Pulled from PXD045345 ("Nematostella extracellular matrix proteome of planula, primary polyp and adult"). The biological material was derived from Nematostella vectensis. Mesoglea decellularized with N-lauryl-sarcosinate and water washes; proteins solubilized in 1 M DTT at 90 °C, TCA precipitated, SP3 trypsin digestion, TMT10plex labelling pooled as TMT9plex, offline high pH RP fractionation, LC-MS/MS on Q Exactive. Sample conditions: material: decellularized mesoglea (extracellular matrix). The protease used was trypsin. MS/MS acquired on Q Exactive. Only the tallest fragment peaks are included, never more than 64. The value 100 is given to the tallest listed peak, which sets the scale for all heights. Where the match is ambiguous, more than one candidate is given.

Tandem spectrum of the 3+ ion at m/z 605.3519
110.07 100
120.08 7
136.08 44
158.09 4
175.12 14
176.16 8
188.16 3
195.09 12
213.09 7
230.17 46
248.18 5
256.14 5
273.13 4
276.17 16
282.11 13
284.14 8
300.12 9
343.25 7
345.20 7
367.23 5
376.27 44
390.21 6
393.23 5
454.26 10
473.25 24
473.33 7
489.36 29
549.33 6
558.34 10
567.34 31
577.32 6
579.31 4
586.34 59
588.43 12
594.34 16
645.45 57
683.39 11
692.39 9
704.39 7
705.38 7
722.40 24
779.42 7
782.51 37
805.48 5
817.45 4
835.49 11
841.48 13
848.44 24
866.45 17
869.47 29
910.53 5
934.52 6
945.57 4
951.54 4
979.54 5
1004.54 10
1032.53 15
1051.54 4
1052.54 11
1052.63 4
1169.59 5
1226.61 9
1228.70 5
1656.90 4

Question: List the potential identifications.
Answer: [TMT6plex]-DQLPWYHGVLK[TMT6plex], probability 0.99

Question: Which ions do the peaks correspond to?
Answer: 110.07 (immonium H), 136.08 (immonium Y), 195.09 (HG internal), 230.17 (intact tag), 256.14 (PW-CO internal), 284.14 (PW internal), 345.20 (b1), 376.27 (y1), 473.25 (b2), 489.36 (y2), 558.34 (a3), 586.34 (b3), 588.43 (y3), 645.45 (y4), 683.39 (b4), 782.51 (y5), 841.48 (a5), 869.47 (b5), 945.57 (y6), 1004.54 (a6), 1032.53 (b6), 1169.59 (b7), 1226.61 (b8), 1228.70 (y8)

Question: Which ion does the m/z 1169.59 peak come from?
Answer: The peak at m/z 1169.59 comes from b7, that is, the first 7 residues (DQLPWYH), charge 1+.

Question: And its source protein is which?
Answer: Crk-like protein (NEMVEDRAFT_v1g233027, A7SCW1), residues 5 to 15.

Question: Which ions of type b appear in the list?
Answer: b1, b2, b3, b4, b5, b6, b7 and b8.

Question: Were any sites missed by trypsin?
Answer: Count: 0.